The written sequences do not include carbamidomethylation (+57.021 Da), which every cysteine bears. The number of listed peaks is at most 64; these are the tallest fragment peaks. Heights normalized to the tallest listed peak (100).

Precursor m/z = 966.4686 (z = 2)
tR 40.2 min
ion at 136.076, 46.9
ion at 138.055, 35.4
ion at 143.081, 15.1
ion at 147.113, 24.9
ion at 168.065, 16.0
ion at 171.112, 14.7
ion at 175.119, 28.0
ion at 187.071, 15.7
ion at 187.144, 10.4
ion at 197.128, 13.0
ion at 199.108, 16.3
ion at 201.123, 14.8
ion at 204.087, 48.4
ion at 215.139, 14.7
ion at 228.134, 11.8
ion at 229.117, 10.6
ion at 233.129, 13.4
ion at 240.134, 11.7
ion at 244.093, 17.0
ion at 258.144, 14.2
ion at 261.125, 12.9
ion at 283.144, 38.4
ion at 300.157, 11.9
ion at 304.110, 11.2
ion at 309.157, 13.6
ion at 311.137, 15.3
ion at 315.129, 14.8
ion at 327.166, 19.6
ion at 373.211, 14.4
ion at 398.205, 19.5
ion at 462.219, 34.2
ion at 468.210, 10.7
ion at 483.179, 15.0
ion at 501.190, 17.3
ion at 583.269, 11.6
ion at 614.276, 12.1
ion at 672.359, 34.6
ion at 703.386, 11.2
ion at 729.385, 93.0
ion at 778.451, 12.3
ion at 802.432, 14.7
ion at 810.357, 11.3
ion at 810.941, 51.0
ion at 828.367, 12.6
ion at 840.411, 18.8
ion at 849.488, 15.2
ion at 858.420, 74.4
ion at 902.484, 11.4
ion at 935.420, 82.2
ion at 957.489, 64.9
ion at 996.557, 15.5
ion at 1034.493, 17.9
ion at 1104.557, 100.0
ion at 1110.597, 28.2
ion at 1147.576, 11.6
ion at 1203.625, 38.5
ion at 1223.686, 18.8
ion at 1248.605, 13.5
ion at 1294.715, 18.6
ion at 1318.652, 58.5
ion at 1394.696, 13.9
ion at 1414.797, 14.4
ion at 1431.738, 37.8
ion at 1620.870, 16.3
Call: AAGDGELDVFVEGPLGEEK (firm)
Molecular formula: C84H130N20O32; Error: +3.4 ppm; Share of listed intensity explained: 43%; Measured neutral mass: 1930.923 Da; Order not shown by the fragments: G3-D4, G5-E6, E12-G13, P14-L15, G16-E18
Peaks accounted for: 1104.56 (y10); 858.42 (y8); 957.49 (y9); 1318.65 (y12); 1203.63 (y11); 1431.74 (y13); 672.36 (y6); 462.22 (y4); 147.11 (y1); 840.41 (y8-H2O); 501.19 (b6); 244.09 (AGD internal); 187.07 (GE internal); 143.08 (b2); 483.18 (b6-H2O); 315.13 (b4); 201.12 (LD-CO internal); 171.11 (LG internal); 258.14 (y2-H2O); 828.37 (b9); 614.28 (b7); 300.16 (GEL internal); 810.36 (b9-H2O); 229.12 (LD internal)

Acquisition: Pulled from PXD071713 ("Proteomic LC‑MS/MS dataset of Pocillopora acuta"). The origin of the sample is Pocillopora acuta. Recorded for this sample: material: whole larvae (pool of 10); time: stage 4 settler. The protein sample was treated with trypsin for digestion. The measurements used Q Exactive HF as the mass spectrometer and HCD for fragmentation.